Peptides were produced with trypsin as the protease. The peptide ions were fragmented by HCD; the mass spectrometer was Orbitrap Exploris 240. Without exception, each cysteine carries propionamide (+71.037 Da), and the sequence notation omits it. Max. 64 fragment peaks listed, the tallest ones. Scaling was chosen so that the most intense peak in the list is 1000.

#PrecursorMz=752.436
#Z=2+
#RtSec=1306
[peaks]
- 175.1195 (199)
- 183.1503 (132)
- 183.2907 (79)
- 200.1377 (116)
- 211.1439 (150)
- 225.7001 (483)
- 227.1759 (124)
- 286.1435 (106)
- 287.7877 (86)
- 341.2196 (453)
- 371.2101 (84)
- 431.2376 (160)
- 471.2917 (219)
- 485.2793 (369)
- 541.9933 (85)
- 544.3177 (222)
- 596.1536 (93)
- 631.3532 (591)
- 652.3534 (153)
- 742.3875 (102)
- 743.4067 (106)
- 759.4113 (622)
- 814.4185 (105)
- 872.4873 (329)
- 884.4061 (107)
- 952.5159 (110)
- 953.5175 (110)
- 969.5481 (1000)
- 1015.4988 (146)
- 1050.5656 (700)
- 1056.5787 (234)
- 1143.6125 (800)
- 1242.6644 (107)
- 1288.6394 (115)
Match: ILNLPSTLPAHTAR [0.90]
Elemental formula: C67H114N20O19; Calculated mass: 1502.8569 Da; Backbone bonds with an ion: 6 of 13; Observed mass: 1502.857 Da; Residues whose order the peaks leave open: S6-L8, P9-A13
Marked peaks: 175.1195 -> y1, 227.1759 -> b2, 341.2196 -> b3, 652.3534 -> y6, 953.5175 -> y9, 1050.5656 -> y10
Probable co-eluting peptide: LKETIDNNSVSSPLQSLQQR, charge 3, m/z 753.07; its peaks: 431.2376 -> y3, 544.3177 -> y4, 631.3532 -> y5, 759.4113 -> y6, 969.5481 -> y8, 1056.5787 -> y9, 1143.6125 -> y10, 1288.6394 -> b12